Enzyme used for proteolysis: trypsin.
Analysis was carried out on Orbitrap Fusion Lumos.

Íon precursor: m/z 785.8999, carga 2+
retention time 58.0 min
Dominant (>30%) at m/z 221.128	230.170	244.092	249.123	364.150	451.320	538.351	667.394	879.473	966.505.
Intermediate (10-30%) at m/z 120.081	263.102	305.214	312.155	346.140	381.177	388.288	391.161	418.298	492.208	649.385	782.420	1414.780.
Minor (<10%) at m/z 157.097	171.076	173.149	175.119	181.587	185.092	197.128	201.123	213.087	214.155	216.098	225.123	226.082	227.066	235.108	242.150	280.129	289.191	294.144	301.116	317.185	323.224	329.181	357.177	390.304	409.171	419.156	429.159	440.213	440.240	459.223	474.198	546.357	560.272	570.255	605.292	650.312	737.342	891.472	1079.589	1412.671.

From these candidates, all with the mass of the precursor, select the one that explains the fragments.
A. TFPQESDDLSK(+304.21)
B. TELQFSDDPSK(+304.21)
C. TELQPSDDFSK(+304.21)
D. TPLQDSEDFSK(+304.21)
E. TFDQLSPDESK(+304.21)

TFDQLSPDESK(+304.21), listed as E. Number of matched b and y ions: 3 for A, 2 for B, 2 for C, 2 for D and 12 for E.

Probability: 0.99
Fragment annotation:
120.08	F immonium
157.10	int SP-CO
185.09	int SP
201.12	int LS
213.09	int PD
214.16	int QL-CO
216.10	int DQ-CO
221.13	a2
235.11	int FD-CO
242.15	int QL
244.09	int DQ
249.12	b2
263.10	int FD
305.21	tag ion
329.18	int QLS
346.14	b3-H2O
357.18	int DQL
364.15	b3
391.16	int FDQ
429.16	int SPDE
440.24	y5^2
451.32	y1
474.20	b4-H2O
492.21	b4
538.35	y2
605.29	b5
649.39	y3-H2O
667.39	y3
782.42	y4
879.47	y5
966.51	y6
1079.59	y7